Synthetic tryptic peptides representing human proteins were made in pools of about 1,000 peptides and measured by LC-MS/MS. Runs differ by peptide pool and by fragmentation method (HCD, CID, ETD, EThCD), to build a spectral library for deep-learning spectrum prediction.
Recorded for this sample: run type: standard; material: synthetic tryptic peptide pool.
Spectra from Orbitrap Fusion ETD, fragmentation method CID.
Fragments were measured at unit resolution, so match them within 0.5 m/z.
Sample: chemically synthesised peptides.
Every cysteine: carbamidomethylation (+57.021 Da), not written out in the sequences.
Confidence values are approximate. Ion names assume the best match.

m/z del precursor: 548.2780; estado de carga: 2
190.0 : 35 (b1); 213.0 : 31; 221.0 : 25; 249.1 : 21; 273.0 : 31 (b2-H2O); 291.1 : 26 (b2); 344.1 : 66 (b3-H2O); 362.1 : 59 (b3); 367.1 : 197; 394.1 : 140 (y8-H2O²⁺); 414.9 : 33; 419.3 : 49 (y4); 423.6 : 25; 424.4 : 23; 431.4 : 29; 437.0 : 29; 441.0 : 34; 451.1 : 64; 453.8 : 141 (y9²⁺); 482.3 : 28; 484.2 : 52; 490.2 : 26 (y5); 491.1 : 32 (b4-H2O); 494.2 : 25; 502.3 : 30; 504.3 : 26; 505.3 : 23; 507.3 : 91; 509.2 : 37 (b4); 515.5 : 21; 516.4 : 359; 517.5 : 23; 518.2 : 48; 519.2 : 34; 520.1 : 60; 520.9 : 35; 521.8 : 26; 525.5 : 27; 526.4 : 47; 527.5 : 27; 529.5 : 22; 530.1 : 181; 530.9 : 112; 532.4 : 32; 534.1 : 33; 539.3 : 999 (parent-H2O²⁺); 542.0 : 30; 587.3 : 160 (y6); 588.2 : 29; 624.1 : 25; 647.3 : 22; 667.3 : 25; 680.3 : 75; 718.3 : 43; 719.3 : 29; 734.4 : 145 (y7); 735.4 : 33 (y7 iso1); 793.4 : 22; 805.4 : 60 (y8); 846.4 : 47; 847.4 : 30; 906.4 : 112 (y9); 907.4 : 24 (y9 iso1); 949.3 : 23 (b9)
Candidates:
- [+42.0106]-M[+15.9949]TAFPASGKK: 99%
PTMs: acetylation on the N-terminus and oxidation on M1
Molecular formula: C48H78N12O15S
Precursor mass error: -1.4 ppm
Matched intensity: 49%
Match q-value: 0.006
Observed mass: 1094.541 Da
Residues whose order the peaks leave open: S7-K9